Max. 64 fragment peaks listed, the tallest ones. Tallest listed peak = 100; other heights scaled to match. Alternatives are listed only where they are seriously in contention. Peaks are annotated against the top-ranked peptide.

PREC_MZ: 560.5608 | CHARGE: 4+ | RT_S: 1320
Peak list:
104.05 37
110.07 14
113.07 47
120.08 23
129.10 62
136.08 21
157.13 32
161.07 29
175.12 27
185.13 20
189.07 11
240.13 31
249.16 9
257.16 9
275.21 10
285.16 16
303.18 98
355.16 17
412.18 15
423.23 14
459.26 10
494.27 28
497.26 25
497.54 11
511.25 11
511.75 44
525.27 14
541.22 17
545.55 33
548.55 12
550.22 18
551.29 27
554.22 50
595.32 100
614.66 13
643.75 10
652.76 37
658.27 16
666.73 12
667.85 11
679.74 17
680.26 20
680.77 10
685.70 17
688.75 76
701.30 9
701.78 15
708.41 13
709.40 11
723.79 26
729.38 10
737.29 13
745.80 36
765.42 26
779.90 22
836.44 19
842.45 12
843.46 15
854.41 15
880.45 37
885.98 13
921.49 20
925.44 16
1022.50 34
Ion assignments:
y(2) 275.21
y(14)++ 779.90
y(15)++ 836.44
y(16)++ 885.98
y(17)++ 921.49
y(17)+++ 614.66
y(20)+++ 685.70
b(2) 185.13
y(1)-H2O 129.10
a(2) 157.13
imm M 104.05
imm H 110.07
Interpretation: LAGGVAVIHVGAATETEMKEKK
Match probability: 90%
Mods: none | Monoisotopic mass: 2238.2042 Da | Precursor mass error: +4.4 ppm | Intensity explained: 18% | Backbone bonds with an ion: 6 of 21 | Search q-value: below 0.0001 | Protein: Chaperonin GroEL (groEL, B2UKV8) | Organism: Akkermansia muciniphila | Observed mass: 2238.214 Da

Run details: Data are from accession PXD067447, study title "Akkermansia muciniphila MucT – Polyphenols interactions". Sample from Akkermansia muciniphila ATCC BAA-835. Digested with trypsin. How were the spectra acquired? On Orbitrap Exploris 480, using HCD.